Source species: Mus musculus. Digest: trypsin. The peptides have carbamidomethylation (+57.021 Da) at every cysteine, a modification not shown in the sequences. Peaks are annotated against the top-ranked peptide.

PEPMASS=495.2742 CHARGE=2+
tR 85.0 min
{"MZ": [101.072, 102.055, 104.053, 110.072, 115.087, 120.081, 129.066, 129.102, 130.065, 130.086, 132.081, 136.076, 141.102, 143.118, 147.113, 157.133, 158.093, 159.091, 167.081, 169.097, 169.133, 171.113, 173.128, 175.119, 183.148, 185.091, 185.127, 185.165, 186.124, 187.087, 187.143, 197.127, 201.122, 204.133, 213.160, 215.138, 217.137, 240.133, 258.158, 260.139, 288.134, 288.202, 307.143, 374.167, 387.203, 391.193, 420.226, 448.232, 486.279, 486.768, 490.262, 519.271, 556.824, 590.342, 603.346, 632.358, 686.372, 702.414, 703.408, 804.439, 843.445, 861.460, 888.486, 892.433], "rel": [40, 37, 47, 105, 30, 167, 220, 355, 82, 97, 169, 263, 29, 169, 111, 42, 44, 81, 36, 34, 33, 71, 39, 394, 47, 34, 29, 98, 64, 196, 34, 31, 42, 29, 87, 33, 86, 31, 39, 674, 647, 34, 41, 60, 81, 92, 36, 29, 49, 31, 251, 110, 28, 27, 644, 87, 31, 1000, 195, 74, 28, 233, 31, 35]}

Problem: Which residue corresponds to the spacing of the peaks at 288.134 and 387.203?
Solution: For a gap of 99.069, the match is valine (V), with residue mass 99.068.

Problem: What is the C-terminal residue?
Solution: Residue: arginine (R).

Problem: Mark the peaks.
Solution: 158.093 = y1-NH3, 159.091 = Imm-W, 173.128 = VT-CO internal, 175.119 = y1, 185.165 = VL-CO internal, 201.122 = VT internal, 213.160 = VL internal, 260.139 = a2, 288.134 = b2, 374.167 = y3-NH3, 387.203 = b3, 391.193 = y3, 490.262 = y4, 603.346 = y5, 702.414 = y6, 888.486 = y7

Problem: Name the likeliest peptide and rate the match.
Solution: TWVLVTDR
Chance of being right: 0.99
Runners-up: -

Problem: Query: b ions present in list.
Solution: b2 and b3.

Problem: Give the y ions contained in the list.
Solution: y1, y3, y4, y5, y6 and y7.

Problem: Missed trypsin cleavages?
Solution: No site was missed.